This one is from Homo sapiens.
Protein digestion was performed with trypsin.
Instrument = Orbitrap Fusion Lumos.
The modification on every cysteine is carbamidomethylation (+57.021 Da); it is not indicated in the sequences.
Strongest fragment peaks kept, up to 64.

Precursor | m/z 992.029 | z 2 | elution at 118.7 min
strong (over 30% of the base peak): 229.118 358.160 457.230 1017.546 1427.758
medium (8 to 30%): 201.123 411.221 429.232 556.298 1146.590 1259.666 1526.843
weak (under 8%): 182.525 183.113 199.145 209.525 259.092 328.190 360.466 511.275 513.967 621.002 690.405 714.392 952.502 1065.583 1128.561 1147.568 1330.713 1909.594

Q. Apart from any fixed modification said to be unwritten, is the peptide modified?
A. No modifications to list.

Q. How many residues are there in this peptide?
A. Residue count: 18.

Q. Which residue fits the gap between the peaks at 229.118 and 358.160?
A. They sit 129.042 apart, and that matches glutamate (E) (residue mass 129.043).

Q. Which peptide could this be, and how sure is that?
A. {"VEEVVPALEPTETLLSEK": 0.99}

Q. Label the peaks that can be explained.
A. 690.405: y6+, 1017.546: y9+, 1146.590: y10+, 1259.666: y11+, 1330.713: y12+, 1427.758: y13+, 714.392: y13++, 1526.843: y14+, 229.118: b2+, 358.160: b3+, 457.230: b4+, 556.298: b5+, 201.123: a2+, 429.232: a4+, 199.145: int VV, 259.092: int EE, 328.190: int EVV, 411.221: int PALE

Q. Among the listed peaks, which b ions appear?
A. b2, b3, b4 and b5.

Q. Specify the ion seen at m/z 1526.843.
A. m/z 1526.843 is y14+: the last 14 residues (VPALEPTETLLSEK), charge 1+.

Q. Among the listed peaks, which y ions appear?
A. y6, y9, y10, y11, y12, y13 and y14.